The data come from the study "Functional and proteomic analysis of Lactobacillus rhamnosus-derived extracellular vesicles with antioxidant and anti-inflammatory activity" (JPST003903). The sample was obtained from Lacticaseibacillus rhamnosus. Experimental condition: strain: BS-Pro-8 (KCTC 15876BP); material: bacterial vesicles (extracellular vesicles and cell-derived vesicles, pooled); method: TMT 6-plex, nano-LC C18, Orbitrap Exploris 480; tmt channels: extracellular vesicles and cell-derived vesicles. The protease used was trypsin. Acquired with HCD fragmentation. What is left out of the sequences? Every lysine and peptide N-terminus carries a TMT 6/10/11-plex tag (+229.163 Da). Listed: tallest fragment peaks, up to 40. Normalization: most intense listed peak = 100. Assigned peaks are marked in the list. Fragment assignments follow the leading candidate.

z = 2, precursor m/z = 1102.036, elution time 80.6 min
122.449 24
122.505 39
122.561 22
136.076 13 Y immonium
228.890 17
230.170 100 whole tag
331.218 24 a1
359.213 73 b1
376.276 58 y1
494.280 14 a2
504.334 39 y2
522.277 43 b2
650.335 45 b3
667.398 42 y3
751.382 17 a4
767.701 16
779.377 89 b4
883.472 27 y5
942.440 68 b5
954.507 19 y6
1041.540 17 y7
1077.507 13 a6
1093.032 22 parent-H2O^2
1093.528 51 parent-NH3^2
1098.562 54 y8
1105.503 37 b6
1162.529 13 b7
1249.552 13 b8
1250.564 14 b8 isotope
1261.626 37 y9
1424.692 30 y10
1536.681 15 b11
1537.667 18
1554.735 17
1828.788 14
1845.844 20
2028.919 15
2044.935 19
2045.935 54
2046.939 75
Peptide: EYQEYYGSASEYQK
Confidence in the match: 99%
Elemental formula: C94[13C]8H145N19[15N]2O33; Calculated mass: 2202.0523 Da; Backbone bonds with an ion: 12 of 13; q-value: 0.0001; Organism: Lacticaseibacillus rhamnosus; Neutral mass: 2202.057 Da; Order not shown by the fragments: S10-E11